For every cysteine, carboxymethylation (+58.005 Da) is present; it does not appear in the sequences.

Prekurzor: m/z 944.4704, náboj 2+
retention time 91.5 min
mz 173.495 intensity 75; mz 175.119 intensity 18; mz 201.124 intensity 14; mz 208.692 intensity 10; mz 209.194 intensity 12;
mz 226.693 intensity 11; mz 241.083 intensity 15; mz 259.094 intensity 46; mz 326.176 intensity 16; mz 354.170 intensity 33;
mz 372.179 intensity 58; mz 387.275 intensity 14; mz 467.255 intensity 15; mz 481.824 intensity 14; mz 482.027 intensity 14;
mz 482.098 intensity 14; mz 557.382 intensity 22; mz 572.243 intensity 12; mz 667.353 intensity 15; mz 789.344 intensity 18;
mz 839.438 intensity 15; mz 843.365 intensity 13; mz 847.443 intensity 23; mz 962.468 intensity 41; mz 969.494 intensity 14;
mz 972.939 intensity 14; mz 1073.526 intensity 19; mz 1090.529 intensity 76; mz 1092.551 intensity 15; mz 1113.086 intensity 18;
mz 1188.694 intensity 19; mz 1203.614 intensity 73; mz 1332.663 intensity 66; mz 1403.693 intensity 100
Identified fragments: 175.119 (y1); 387.275 (y3); 557.382 (y5); 847.443 (y7); 962.468 (y8); 1090.529 (y9); 1203.614 (y10); 1332.663 (y11); 1403.693 (y12); 259.094 (b2); 372.179 (b3); 241.083 (b2-H2O); 354.170 (b3-H2O); 467.255 (b4-H2O)
Matches:
* EELIAELQDCEGLIVR - 99%
Elemental formula: C80H134N20O30S | Cleavages seen: 11 of 15 | Order not shown by the fragments: C10-E11, G12-L13, I14-V15

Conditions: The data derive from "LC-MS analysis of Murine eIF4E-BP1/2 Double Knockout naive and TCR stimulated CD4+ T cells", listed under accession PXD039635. Material from Mus musculus was analysed. The sample: material: CD4+ T cells. The digest was prepared with trypsin. Run on Orbitrap Fusion.